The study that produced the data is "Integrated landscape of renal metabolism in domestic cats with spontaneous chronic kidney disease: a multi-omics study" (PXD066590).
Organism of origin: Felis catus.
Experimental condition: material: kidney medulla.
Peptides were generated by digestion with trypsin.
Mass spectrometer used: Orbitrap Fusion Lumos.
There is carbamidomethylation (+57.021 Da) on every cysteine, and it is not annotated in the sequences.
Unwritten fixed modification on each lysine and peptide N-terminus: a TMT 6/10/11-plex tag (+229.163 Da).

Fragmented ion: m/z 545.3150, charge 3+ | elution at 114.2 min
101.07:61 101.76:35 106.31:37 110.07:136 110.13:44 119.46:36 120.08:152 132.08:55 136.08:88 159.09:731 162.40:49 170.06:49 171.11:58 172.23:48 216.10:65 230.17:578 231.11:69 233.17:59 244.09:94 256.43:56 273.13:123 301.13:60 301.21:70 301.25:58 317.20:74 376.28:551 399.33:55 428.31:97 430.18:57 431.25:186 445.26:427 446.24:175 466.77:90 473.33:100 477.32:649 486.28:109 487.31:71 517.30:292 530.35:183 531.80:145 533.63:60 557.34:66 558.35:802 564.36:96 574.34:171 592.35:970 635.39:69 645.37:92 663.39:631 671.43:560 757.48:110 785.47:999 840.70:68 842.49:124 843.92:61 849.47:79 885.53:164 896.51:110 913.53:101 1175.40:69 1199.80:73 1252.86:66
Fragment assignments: 101.07 Q immonium, 159.09 W immonium, 230.17 intact tag, 273.13 NW-CO internal, 301.13 NW internal, 317.20 b1, 376.28 y1, 445.26 b2, 477.32 y2, 530.35 a3, 558.35 b3, 574.34 y3-H2O, 592.35 y3, 645.37 y4-H2O, 663.39 y4, 671.43 b4, 757.48 a5, 785.47 b5, 849.47 y5
Proposed peptide: SQLLNWADTK (confidence 0.99)
Modifications: only the fixed ones; Chemical formula: C68[13C]8H122N16[15N]2O21; Cleavages seen: 9 of 9; Source protein: Endoglin (ENG, A0ABI8ALR9); Position in protein: 369-378; Organism: Felis catus